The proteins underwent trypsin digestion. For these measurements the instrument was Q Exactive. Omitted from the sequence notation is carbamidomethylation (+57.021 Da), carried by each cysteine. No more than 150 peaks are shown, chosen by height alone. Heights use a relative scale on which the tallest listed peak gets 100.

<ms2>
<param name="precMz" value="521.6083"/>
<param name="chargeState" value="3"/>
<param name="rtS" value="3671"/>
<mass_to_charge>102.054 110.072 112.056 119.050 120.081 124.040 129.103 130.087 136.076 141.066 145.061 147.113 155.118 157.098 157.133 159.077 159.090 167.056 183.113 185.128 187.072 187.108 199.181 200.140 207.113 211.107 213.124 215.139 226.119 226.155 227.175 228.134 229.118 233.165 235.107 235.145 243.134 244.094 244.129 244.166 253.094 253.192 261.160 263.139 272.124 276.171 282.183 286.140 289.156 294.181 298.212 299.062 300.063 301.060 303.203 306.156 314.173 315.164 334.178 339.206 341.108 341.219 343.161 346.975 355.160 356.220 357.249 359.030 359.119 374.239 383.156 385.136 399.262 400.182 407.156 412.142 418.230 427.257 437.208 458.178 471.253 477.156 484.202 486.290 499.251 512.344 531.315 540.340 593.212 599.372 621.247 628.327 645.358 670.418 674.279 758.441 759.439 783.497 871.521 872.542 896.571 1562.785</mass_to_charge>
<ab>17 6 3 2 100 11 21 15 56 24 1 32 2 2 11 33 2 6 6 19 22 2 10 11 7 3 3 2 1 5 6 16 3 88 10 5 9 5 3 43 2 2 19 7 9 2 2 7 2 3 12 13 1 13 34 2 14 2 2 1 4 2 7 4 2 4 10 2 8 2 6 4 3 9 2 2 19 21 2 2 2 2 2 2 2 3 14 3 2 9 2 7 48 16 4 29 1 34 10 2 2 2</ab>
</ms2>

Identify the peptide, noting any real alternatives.
GEGDVYALINLDGVK [0.99]

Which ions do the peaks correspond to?
Y immonium 136.076
y6 645.358
y3 303.203
a2 159.077
y1 147.113
y7 758.441
b2 187.072
y1-H2O 129.103
y8-H2O²⁺ 427.257
y4 418.230
E immonium 102.054
y1-NH3 130.087
y5 531.315
int. ALI 298.212
y8 871.521
int. GDV 272.124
int. NLDG 400.182
b4 359.119
int. NLD 343.161
y6-NH3 628.327
int. LDG 286.140
b3 244.094
b4-H2O 341.108
b7-H2O 674.279
int. LIN 341.219
b6 621.247
int. VYA 334.178
y7 iso1 759.439
Likely co-fragmented peptide: FILALELPK, 2+, precursor 522.33. Ions: y2 244.166, b2 261.160, y3 357.249, y4 486.290, y6 670.418, y7 783.497